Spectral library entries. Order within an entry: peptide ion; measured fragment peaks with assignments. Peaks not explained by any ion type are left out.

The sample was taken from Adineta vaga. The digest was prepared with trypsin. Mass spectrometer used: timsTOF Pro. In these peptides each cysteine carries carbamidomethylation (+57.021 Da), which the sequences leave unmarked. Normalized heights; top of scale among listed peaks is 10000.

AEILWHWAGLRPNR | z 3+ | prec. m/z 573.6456
* 300.169=845 <int(LW)>
* 314.176=2012 <b3+>
* 386.217=1107 <y3+>
* 427.255=864 <b4+>
* 469.257=1262 <y11+++>
* 485.272=676 <y8++>
* 506.957=1163 <y12+++>
* 545.291=782 <y9-NH3++>
* 553.805=6875 <y9++>
* 646.843=10000 <y10++>
* 667.356=461 <b11++>
* 703.385=6006 <y11++>
* 703.886=6631 <y11++ 13C>
* 759.925=2458 <y12++>
* 760.428=2832 <y12++ 13C>
* 766.431=653 <y7-NH3+>
* 824.443=517 <y13++>
* 952.510=1565 <y8-NH3+>
Reliability: 0.99

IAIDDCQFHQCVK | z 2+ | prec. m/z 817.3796
* 528.266=2304 <b5+>
* 534.271=8396 <y4+>
* 551.195=2161 <int(DCQF)>
* 611.263=4233 <y9++>
* 659.777=2536 <y10-H2O++>
* 671.330=7605 <y5+>
* 694.793=4088 <b11++>
* 725.315=10000 <y11++>
* 751.837=2018 <y12-H2O++>
* 760.833=9660 <y12++>
* 808.359=2536 <prec-H2O++>
* 808.878=5465 <prec-NH3++>
* 946.462=3679 <y7+>
* 1100.479=2054 <b9+>
* 1106.501=3999 <y8+>
* 1228.544=3338 <b10+>
* 1336.543=3823 <y10+>
* 1449.624=2125 <y11+>
Reliability: 0.99

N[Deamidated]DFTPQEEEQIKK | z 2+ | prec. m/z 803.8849
* 275.206=924 <y2+>
* 361.105=924 <b3-NH3+>
* 378.130=2860 <b3+>
* 461.166=752 <b4-H2O+>
* 479.179=6071 <b4+>
* 484.206=902 <int(PQEE)>
* 516.274=573 <y8++>
* 558.212=807 <b5-H2O+>
* 564.800=7701 <y9++>
* 613.244=1091 <int(PQEEE)>
* 615.325=3195 <y10++>
* 627.391=607 <y5-H2O+>
* 688.861=1903 <y11++>
* 741.309=1625 <int(PQEEEQ)>
* 746.369=1041 <y12++>
* 774.446=1676 <y6+>
* 794.874=662 <prec-H2O++>
* 795.383=2565 <prec-NH3++>
* 833.323=1024 <b7+>
* 885.461=1041 <y7-H2O+>
* 903.477=2962 <y7+>
* 962.384=646 <b8+>
* 1031.545=1441 <y8+>
* 1128.587=10000 <y9+>
Reliability: 0.99